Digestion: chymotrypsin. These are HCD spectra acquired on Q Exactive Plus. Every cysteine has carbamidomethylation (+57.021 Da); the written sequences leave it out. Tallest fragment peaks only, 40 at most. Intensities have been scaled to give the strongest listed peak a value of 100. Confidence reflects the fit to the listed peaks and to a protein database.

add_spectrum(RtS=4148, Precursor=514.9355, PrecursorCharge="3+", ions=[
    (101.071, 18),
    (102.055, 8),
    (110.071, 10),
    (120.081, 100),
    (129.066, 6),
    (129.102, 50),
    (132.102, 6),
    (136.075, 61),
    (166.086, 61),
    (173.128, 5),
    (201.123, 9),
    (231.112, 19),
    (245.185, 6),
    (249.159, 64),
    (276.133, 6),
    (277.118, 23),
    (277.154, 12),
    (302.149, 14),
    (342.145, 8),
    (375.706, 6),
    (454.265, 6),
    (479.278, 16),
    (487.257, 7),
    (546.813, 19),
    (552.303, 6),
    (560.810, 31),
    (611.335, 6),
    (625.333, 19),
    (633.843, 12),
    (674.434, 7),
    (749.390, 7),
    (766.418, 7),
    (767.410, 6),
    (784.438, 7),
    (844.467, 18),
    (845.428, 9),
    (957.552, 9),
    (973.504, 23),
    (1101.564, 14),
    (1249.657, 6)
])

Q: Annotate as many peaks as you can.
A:
mz,ion
166.086,y1 +F
277.154,b2 +YI
674.434,b5 +KIR
957.552,b8 +PGE
479.278,b8^2
560.810,b9^2 +Y
1249.657,b10 +E
625.333,b10^2
276.133,y2-H2O
277.118,y2-NH3
552.303,b9-NH3^2
249.159,a2
101.071,imm(Q)
102.055,imm(E)
120.081,imm(F)
136.075,imm(Y)

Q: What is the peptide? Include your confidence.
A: YIKIRPGEYEQF (prob. 99%)